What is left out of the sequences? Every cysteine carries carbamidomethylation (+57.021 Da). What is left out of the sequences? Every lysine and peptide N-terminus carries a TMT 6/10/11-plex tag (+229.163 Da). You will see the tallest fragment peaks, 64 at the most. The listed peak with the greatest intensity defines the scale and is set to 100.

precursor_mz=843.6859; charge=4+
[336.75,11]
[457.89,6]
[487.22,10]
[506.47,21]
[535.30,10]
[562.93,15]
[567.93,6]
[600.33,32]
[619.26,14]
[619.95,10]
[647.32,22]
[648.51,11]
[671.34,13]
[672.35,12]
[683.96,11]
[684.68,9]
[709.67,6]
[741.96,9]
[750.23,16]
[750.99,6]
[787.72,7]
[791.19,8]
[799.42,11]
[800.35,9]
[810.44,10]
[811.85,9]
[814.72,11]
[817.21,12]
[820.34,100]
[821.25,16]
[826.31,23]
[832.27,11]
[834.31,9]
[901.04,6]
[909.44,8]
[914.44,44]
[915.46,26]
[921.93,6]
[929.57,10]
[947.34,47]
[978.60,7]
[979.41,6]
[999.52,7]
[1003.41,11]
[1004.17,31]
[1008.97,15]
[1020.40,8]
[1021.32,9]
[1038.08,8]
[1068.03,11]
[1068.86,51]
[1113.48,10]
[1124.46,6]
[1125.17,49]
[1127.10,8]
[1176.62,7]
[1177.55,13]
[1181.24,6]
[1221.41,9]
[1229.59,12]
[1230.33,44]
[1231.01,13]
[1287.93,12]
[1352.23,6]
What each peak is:
  820.34 y21³⁺
  947.34 y16²⁺
  914.44 b7
  600.33 b4
  915.46 b7 iso1
  647.32 y6
  750.23 y19³⁺
  671.34 b5
  1229.59 y21²⁺
  648.51 y6 iso1
  1068.03 y18²⁺
  832.27 y14²⁺
  799.42 b6
  1003.41 y17²⁺ or y9-NH3
  487.22 b3
  810.44 y7
  1020.40 y9
  787.72 y20³⁺
  1176.62 b19²⁺
  978.60 b16²⁺
  457.89 b7²⁺
  1181.24 y20²⁺
  901.04 y23³⁺
Putative peptide: DAALAQDPILEIDDFVMHQPLYLNASSR
Chance of being right: 99%
Error: +2.2 ppm; Intensity explained: 44%; Bonds covered: 14 of 27; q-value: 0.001; Protein match: Narbonolide/10-deoxymethynolide synthase PikA1 (PAPYR_8948, A0ABQ8U9J5); Position in protein: 12631-12658; Neutral mass: 3370.714 Da; Order not shown by the fragments: D1-A3, E11-I12, F15-V16, M17-Q19, P20-L21, L23-R28

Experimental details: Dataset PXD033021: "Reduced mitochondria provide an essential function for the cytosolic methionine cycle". Sample: Paratrimastix pyriformis. Sample conditions: material: cells; tmt channels: differential centrifugation subcellular fractions (LOPIT). The proteins underwent trypsin digestion. Mass spectrometer: Orbitrap Fusion. Fragmentation method: CID. Fragment masses are of low resolution, good to about 0.5 m/z.